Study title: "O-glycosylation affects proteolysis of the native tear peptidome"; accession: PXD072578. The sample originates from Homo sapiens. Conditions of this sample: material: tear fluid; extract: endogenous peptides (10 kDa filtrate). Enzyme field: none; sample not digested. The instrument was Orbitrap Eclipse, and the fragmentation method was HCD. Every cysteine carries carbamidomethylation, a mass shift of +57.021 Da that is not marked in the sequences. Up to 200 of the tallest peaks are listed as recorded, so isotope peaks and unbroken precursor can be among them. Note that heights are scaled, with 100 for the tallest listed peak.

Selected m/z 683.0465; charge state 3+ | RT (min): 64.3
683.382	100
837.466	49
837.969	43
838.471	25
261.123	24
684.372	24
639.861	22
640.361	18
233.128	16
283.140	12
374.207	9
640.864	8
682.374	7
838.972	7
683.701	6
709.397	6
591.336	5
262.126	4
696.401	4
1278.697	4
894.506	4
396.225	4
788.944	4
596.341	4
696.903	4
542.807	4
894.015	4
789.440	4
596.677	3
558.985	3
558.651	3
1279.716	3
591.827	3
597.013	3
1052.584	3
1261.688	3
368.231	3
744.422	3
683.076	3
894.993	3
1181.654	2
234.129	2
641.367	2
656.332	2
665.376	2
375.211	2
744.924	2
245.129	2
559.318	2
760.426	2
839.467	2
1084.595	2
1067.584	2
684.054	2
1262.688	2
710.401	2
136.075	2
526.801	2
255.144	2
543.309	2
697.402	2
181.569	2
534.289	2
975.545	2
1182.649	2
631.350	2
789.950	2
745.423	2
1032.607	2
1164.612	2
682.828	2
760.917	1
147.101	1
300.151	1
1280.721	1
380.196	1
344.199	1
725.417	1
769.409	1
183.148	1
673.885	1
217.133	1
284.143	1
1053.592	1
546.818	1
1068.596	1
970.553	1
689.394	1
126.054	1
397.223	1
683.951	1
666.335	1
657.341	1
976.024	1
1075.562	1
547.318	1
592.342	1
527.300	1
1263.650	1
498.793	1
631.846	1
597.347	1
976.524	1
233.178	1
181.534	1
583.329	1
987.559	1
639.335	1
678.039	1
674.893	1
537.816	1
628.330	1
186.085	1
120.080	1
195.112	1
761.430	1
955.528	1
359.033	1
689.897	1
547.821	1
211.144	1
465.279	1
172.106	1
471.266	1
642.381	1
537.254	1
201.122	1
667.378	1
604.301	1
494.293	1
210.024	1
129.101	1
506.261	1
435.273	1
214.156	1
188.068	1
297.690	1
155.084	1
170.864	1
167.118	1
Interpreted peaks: y14 2+ (837.466), y14 2+ isotope (837.969), y14 2+ 2nd isotope (838.471), b2 (261.123), y10 2+ (639.861), y10 2+ isotope (640.361), a2 (233.128), internal-PGQ (283.140), b3 (374.207), y10 2+ 2nd isotope (640.864), y14 2+ 3rd isotope (838.972), y9 2+ (591.336), b2 isotope (262.126), y11 2+ (696.401), y10 (1278.697), internal-LPGQ (396.225), y13 2+ (788.944), y4-H2O (596.341), y11 2+ isotope (696.903), y8 2+ (542.807), y15 2+ (894.015), y13 2+ isotope (789.440), y14 3+ isotope (558.985), y14 3+ (558.651), y10-NH3 (1261.688), y9 (1181.654), a2 isotope (234.129), y10 2+ 3rd isotope (641.367), b6 (656.332), b3 isotope (375.211), y14 3+ 2nd isotope (559.318), y12 2+ (760.426), y8 (1084.595), y8-NH3 (1067.584), y10-NH3 isotope (1262.688), immonium Y (136.075), y8 2+ isotope (543.309), y11 2+ 2nd isotope (697.402), y8-NH3 2+ (534.289), y16 2+ (975.545), y9 isotope (1182.649), y10-NH3 2+ (631.350), y9-NH3 (1164.612), internal-LP-CO (183.148), internal-PGQ isotope (284.143), y8-NH3 isotope (1068.596), b6 isotope (657.341), y10-NH3 2+ isotope (631.846), y4-H2O isotope (597.347), y7 (987.559), internal-PP (195.112), internal-LP (211.144), b4 (471.266), internal-PP-CO (167.118)
Best hit: PYLPGQLPPPPLYRPRW
Reliability: 0.99
Mods: none; Formula: C101H147N25O21; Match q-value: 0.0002; Protein match: Opiorphin prepropeptide (OPRPN, Q99935); Position in protein: 28-44; Species: Homo sapiens